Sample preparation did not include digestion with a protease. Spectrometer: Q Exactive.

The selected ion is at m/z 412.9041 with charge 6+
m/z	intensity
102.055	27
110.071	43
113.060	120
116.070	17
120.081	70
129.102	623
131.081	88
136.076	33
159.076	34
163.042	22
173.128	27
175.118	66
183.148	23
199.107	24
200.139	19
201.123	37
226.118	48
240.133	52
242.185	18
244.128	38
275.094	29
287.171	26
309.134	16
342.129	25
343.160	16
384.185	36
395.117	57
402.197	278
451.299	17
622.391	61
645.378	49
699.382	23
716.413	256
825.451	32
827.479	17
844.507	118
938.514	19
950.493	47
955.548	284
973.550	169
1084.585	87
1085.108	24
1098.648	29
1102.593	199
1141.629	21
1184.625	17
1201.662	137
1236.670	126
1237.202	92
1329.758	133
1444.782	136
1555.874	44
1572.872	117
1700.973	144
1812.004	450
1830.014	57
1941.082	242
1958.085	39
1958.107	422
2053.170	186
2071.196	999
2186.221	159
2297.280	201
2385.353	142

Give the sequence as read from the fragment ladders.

The 6+ precursor at m/z 412.9041 corresponds to a neutral mass of 2471.381 Da.

In the y series, reading runs from the C-terminus and begins at water plus a proton (19.018):
y1 175.118: +156.100 = R
y ion 645.378: +470.260 = an open gap
y ion 716.413: +71.035 = A
y ion 844.507: +128.094 = K
y ion 973.550: +129.043 = E
y ion 1102.593: +129.043 = E
y ion 1201.662: +99.069 = V
y ion 1329.758: +128.096 = K
y ion 1444.782: +115.024 = D
y ion 1572.872: +128.090 = K
y ion 1700.973: +128.101 = K
y ion 1830.014: +129.041 = E
y ion 1958.107: +128.093 = K
y ion 2071.196: +113.089 = L/I
y ion 2186.221: +115.025 = D
y ion 2385.353: +199.132 = a gap that may be A + K (this step gives no order)
What is left from the last y ion to MH+: 87.04 = S

Starting from a proton (1.007), the b series reads from the N-terminus:
b2 159.076: +158.069 = a gap that may be A + S, or G + T (this step gives no order)
b3 287.171: +128.095 = K
b4 402.197: +115.026 = D

The complement of y 2385.353 lies 71.03 from b 159.076: A

So far the sequence reads SAKDLKEKKDKVEEKA[gap 470.260]R, with masses in place of the unread parts. L stands for leucine or isoleucine, which have the same mass.

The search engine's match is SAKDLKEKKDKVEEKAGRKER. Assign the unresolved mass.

470.260 Da is GRKE, whose residues add up to 470.260.
The whole peptide comes to 2471.382 Da, against 2471.381 measured.

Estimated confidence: firm
Peak identities: 102.06 = imm(E), 131.08 = a2, 159.08 = b2, 175.12 = y1, 200.14 = internal-AK, 242.19 = internal-LK, 244.13 = internal-KD, 287.17 = b3, 384.19 = b4-H2O, 402.20 = b4, 645.38 = y5, 699.38 = y6-NH3, 716.41 = y6, 827.48 = y7-NH3, 844.51 = y7, 955.55 = y8-H2O, 973.55 = y8, 1084.59 = y9-H2O, 1085.11 = b19^2+, 1102.59 = y9, 1184.63 = y10-NH3, 1201.66 = y10, 1329.76 = y11, 1444.78 = y12, 1572.87 = y13, 1700.97 = y14, 1812.00 = y15-H2O, 1830.01 = y15, 1941.08 = y16-NH3, 1958.11 = y16, 2053.17 = y17-H2O, 2071.20 = y17, 2186.22 = y18, 2297.28 = y19-NH3, 2385.35 = y20